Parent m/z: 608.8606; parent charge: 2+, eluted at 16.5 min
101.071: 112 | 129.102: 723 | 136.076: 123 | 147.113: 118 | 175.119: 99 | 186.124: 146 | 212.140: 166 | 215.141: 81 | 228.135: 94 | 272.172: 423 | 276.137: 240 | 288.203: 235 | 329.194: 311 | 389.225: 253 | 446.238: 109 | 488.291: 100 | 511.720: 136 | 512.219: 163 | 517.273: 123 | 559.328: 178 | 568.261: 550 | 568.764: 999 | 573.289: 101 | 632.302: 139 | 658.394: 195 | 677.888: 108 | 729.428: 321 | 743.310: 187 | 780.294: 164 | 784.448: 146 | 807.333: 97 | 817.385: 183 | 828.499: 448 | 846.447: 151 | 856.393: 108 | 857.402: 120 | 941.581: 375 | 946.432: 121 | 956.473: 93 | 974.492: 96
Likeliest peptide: M[Oxidation]KLVAVLNANK
Confidence: very high
Could also be: none
PTMs: oxidation on M1 | Molecular formula: C53H97N15O15S | Theoretical neutral mass: 1215.7009 Da | Precursor error: +4.7 ppm | Explained intensity: 37% | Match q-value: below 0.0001 | Source protein: Small ribosomal subunit protein eS24 (rps24e, P61193)
Peaks accounted for:
101.071: 112 <?> | 129.102: 723 <y(1)-H2O> | 136.076: 123 <?> | 147.113: 118 <y(1)> | 175.119: 99 <?> | 186.124: 146 <?> | 212.140: 166 <b(2)-CH4SO> | 215.141: 81 <?> | 228.135: 94 <?> | 272.172: 423 <?> | 276.137: 240 <b(2)> | 288.203: 235 <?> | 329.194: 311 <?> | 389.225: 253 <b(3)> | 446.238: 109 <y(4)> | 488.291: 100 <b(4)> | 511.720: 136 <?> | 512.219: 163 <?> | 517.273: 123 <?> | 559.328: 178 <b(5)> | 568.261: 550 <?> | 568.764: 999 <?> | 573.289: 101 <?> | 632.302: 139 <?> | 658.394: 195 <b(6)> | 677.888: 108 <?> | 729.428: 321 <y(7)> | 743.310: 187 <?> | 780.294: 164 <?> | 784.448: 146 <?> | 807.333: 97 <?> | 817.385: 183 <?> | 828.499: 448 <y(8)> | 846.447: 151 <?> | 856.393: 108 <?> | 857.402: 120 <?> | 941.581: 375 <y(9)> | 946.432: 121 <?> | 956.473: 93 <?> | 974.492: 96 <?>

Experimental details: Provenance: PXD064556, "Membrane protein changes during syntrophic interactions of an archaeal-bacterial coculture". Species listed for the study: Nitratidesulfovibrio vulgaris str. Hildenborough and Methanococcus maripaludis S2. Sample conditions: treatment: monoculture; material: whole cells; medium: CCMA medium, anaerobic, 37 °C; time: stationary phase. Enzyme used for proteolysis: trypsin. Acquired on Orbitrap Exploris 480 with HCD.